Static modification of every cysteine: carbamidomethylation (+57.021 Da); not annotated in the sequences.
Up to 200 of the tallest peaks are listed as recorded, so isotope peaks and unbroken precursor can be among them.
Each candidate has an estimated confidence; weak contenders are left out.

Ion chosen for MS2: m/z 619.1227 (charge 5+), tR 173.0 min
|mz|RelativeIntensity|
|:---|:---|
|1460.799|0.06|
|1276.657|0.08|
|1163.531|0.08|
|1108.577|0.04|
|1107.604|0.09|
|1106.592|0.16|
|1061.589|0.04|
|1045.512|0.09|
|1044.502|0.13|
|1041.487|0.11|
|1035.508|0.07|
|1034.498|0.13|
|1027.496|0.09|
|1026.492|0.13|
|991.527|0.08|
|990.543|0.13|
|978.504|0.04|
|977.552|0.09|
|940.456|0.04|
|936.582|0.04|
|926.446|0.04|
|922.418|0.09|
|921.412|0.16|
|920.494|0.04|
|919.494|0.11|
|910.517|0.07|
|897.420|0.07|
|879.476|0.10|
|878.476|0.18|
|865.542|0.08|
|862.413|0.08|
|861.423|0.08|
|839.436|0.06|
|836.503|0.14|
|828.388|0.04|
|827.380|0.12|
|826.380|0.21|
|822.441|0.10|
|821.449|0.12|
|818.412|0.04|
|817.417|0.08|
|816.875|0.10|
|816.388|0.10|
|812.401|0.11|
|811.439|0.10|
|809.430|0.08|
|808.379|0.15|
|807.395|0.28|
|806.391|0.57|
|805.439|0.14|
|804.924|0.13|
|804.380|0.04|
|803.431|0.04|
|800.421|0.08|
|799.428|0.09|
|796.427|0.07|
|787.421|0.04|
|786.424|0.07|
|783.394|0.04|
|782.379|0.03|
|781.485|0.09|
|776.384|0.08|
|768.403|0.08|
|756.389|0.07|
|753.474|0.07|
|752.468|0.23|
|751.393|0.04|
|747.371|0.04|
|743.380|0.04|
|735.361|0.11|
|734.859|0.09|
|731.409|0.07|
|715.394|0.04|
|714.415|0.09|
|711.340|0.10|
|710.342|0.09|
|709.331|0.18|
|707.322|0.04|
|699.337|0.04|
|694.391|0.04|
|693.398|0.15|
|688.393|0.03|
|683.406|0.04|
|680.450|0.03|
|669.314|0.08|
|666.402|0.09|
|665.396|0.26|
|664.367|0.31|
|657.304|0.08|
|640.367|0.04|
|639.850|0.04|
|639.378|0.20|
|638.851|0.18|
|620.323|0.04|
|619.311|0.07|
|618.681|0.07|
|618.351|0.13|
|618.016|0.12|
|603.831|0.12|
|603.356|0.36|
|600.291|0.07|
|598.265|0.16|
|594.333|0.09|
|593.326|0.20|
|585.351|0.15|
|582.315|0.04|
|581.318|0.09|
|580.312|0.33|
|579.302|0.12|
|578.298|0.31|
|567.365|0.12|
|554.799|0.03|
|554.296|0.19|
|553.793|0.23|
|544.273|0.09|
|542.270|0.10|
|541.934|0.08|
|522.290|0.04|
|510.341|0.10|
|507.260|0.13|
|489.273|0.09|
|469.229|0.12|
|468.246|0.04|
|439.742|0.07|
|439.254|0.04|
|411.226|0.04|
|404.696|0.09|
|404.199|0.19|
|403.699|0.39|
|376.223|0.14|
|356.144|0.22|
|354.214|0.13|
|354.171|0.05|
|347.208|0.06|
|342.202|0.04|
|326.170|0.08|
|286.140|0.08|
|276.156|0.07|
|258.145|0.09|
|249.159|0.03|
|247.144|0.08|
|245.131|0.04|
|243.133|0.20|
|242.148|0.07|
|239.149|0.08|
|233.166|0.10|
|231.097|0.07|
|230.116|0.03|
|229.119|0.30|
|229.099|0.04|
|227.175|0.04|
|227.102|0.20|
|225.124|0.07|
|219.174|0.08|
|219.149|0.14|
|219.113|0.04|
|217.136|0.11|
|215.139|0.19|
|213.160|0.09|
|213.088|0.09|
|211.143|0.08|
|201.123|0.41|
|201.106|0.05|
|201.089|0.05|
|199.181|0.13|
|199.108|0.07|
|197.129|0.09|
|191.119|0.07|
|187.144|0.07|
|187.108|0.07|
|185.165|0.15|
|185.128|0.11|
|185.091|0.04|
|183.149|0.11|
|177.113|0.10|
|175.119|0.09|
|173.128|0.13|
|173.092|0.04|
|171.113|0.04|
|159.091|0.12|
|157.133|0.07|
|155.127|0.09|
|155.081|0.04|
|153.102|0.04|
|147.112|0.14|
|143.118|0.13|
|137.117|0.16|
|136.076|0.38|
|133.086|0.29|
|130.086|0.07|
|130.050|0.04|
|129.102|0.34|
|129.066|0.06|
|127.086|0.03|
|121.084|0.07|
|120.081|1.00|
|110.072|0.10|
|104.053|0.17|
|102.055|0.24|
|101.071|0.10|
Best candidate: KGPAPELQGVEVALAPEELELDPMAMTQK
Confidence in the match: 99%
Molecular formula: C135H223N33O45S2
Mass error: +5.0 ppm
Matched intensity: 35%
Cleavages seen: 18 of 28
Protein match: Splicing factor 3B subunit 2 (SF3B2, Q13435)
Protein positions: 815-843
Order not shown by the fragments: K1-A4, P5-E6, V12-A13, L14-A15, P16-L19, T27-Q28
What each peak is:
- y7, 806.39
- y7++, 403.70
- y1-H2O, 129.10
- b6, 580.31
- y5, 578.30
- b3-H2O++, 133.09
- y7 M+1, 807.40
- a7, 665.40
- Imm-E, 102.06
- b11++, 553.79
- internal-PEE, 356.14
- y7++ M+1, 404.20
- b11++ M+1, 554.30
- b13++, 638.85
- y6, 709.33
- b9, 878.48
- Imm-M, 104.05
- y8, 921.41
- b11, 1106.59
- b7, 693.40
- y1, 147.11
- y3, 376.22
- y9, 1034.50
- b4, 354.21
- y4, 507.26
- b8, 821.45
- y5 M+1, 579.30
- internal-PEEL, 469.23
- b5-H2O++, 217.14
- b9 M+1, 879.48
- Imm-Q, 101.07
- y14++, 816.39
- y8 M+1, 922.42
- b11 M+1, 1107.60
- y2-NH3, 258.15
- a7 M+1, 666.40
- b10, 977.55
- b10++, 489.27
- b6 M+1, 581.32
- y10, 1163.53
- internal-LDP, 326.17
- internal-GVE, 286.14
- y1-NH3, 130.09
- b9++, 439.74
- y9 M+1, 1035.51
- b15, 1460.80
- internal-PELQ, 468.25
- y4-H2O++, 245.13
- b8-H2O, 803.43
- b8++, 411.23
- b11++ M+2, 554.80

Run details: The sample analysed here came from Homo sapiens. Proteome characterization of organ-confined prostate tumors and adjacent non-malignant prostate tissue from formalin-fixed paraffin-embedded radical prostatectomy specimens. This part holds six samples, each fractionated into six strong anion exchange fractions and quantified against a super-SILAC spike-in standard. Sample conditions: material: prostate tissue, FFPE radical prostatectomy; extract: whole cell protein extract, FASP digest; method: super-SILAC spike-in, SAX fractionation, Q Exactive. enzyme=trypsin. Precursors were fragmented using HCD.